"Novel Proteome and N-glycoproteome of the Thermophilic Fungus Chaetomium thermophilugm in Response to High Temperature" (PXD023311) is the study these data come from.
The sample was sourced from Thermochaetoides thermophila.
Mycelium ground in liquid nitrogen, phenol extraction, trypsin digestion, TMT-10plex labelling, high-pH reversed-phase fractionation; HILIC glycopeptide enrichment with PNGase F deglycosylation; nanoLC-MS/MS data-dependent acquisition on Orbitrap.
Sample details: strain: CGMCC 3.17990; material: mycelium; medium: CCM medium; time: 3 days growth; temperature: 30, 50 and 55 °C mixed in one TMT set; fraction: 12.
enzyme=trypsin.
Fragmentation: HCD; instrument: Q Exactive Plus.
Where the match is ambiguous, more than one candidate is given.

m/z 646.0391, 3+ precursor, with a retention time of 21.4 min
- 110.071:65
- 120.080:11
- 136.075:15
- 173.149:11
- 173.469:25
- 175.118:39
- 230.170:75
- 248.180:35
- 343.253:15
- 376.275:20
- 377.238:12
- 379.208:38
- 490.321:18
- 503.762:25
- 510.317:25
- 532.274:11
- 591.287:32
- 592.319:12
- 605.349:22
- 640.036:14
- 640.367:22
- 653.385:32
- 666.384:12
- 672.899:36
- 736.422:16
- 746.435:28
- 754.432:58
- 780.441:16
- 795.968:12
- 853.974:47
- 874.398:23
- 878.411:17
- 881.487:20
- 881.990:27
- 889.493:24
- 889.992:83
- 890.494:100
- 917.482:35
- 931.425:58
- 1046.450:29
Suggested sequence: [TMT6plex]-FVE[Carbamidomethyl]K[TMT6plex]PVEFVGNR
Est. probability: 65%
Competing matches: [TMT6plex]-FVEK[TMT6plex]PVE[Carbamidomethyl]FVGNR, probability 5%; anything else, probability 30%
Measured neutral mass: 1935.095 Da
Peaks accounted for, assuming the first: {"175.118": "y1", "592.319": "y5", "917.482": "y8", "780.441": "y11(2+)", "377.238": "b1", "510.317": "b4(2+)", "672.899": "b7(2+)", "746.435": "b8(2+)", "795.968": "b9(2+)", "640.036": "p-18(3+)", "640.367": "p-17(3+)", "120.080": "imm. F", "230.170": "intact tag"}